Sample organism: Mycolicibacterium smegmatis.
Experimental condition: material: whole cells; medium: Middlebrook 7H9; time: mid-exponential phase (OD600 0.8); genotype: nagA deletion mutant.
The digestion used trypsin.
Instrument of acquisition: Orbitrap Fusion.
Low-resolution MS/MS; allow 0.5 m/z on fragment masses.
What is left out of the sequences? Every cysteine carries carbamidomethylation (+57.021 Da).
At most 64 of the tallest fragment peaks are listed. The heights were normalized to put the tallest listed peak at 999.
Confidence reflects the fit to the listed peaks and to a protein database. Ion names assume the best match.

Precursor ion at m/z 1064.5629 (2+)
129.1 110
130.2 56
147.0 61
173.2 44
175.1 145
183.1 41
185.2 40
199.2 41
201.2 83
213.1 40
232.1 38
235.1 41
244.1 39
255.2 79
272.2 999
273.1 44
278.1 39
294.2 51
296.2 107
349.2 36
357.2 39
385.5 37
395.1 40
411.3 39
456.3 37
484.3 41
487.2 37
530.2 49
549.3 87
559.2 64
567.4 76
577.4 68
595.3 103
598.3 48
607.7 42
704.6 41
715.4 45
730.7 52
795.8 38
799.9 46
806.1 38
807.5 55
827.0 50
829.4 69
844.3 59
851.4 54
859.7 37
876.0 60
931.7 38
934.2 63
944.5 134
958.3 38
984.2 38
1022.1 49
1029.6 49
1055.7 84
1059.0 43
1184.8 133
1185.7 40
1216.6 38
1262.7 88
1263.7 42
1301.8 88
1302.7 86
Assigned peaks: 175.1: y1 +R, 1184.8: y10, 357.2: b4, 595.3: b6 +TH, 829.4: b8 +PH, 944.5: b9 +D, 255.2: y2-NH3, 577.4: b6-H2O, 567.4: a6, 272.2: y2 or a3, 1055.7: p-H2O^2, 1185.7: y10+i
Proposed peptide: VSIGTHPHDPLPYLLTDPR
Confidence: fairly confident, 90%
Calculated monoisotopic mass: 2127.1113 Da
Mass error: -0.0 ppm
Intensity explained: 42%
Bond coverage: 5 of 18
Taxon: Mycolicibacterium smegmatis
Order not shown by the fragments: V1-G4, T5-H6, P7-H8, P10-P18